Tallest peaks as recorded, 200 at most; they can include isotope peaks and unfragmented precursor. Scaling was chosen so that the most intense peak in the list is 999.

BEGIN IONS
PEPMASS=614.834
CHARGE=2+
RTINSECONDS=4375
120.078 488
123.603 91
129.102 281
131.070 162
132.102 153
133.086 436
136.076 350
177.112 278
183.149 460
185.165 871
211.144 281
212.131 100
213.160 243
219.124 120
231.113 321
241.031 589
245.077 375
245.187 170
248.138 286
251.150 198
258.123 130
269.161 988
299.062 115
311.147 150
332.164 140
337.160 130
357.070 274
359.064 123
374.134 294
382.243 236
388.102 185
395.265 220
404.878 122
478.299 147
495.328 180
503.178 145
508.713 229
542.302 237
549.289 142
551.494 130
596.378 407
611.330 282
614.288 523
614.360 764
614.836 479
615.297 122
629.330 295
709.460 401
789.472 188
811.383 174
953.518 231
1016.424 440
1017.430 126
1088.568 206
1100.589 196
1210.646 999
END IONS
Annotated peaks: 132.102 = y1 +L, 269.161 = y2 +H, 382.243 = y3 +L, 495.328 = y4 +L, 596.378 = y5 +T, 709.460 = y6 +L, 953.518 = y8 +DE, 1100.589 = y9 +F, 549.289 = b9++, 251.150 = y2-H2O, 258.123 = b2-H2O, 374.134 = b3-NH3, 503.178 = b4-NH3, 248.138 = a2, 614.836 = parent++, 120.078 = immonium F
Hits: {"QFDELTLLHL": "secure, 99%"}
Monoisotopic mass: 1227.6499 Da; Explained intensity: 30%; Cleavages seen: 8 of 9; Protein match: Heat shock protein 75 kDa, mitochondrial (TRAP1, Q12931); Location: 530-539; Stretches of unproven order: D3-E4

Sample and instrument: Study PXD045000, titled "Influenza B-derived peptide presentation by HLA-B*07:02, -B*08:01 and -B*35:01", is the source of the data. The biological material was derived from Homo sapiens. Sample details: strain: C1R.B*07:02; material: B-lymphoblastoid cells; genotype: transfected with HLA-B*07:02; treatment: uninfected; extract: HLA class I peptides immunopurified with W6/32 antibody; fraction: pool 3. Which protease was used? None; the peptides were measured undigested. Measured on Q Exactive.